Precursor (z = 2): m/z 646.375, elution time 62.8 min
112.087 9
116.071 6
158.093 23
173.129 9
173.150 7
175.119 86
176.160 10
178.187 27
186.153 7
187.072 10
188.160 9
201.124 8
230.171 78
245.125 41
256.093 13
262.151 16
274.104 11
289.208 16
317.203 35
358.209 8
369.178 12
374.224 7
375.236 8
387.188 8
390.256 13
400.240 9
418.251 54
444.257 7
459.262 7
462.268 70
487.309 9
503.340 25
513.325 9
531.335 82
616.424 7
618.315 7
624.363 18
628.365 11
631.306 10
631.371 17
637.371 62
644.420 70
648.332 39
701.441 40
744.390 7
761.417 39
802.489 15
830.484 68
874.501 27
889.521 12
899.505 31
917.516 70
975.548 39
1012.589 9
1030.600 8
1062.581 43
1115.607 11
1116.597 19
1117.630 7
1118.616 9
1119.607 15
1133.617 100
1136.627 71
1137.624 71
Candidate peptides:
1. [TMT6plex]-STIIGESISR | 0.99
Mods: a TMT 6/10/11-plex tag on the N-terminus | Calculated mass: 1290.7346 Da | Explained intensity: 71% | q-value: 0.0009 | Species: Homo sapiens | Observed mass: 1290.735 Da | Order taken from the database: none
Fragment matches:
112.087 9 imm R-NH3
116.071 6 ?
158.093 23 y1-NH3+
173.129 9 int(SI-CO)
173.150 7 ?
175.119 86 y1+
176.160 10 ?
178.187 27 ?
186.153 7 ?
187.072 10 int(GE)
188.160 9 ?
201.124 8 int(SI)
230.171 78 intact tag
245.125 41 y2-NH3+
256.093 13 int(GES-H2O)
262.151 16 y2+
274.104 11 int(GES)
289.208 16 a1+
317.203 35 b1+
358.209 8 y3-NH3+
369.178 12 ?
374.224 7 ?
375.236 8 y3+
387.188 8 int(IGES)
390.256 13 a2+
400.240 9 b2-H2O+
418.251 54 b2+
444.257 7 y4-H2O+
459.262 7 ?
462.268 70 y4+
487.309 9 ?
503.340 25 a3+
513.325 9 b3-H2O+
531.335 82 b3+
616.424 7 a4+
618.315 7 ?
624.363 18 ?
628.365 11 ?
631.306 10 y6-NH3+
631.371 17 ?
637.371 62 precursor-H2O++
644.420 70 b4+
648.332 39 y6+
701.441 40 b5+
744.390 7 y7-NH3+
761.417 39 y7+
802.489 15 a6+
830.484 68 b6+
874.501 27 y8+
889.521 12 a7+
899.505 31 b7-H2O+
917.516 70 b7+
975.548 39 y9+
1012.589 9 b8-H2O+
1030.600 8 b8+
1062.581 43 ?
1115.607 11 ?
1116.597 19 ?
1117.630 7 b9+
1118.616 9 ?
1119.607 15 ?
1133.617 100 ?
1136.627 71 ?
1137.624 71 ?

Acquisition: Sample from Homo sapiens. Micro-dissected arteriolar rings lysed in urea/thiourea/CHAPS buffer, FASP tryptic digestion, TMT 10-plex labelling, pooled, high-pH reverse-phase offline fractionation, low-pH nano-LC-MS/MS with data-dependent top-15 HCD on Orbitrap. The sample was digested using trypsin. How were the spectra acquired? On Q Exactive, using HCD.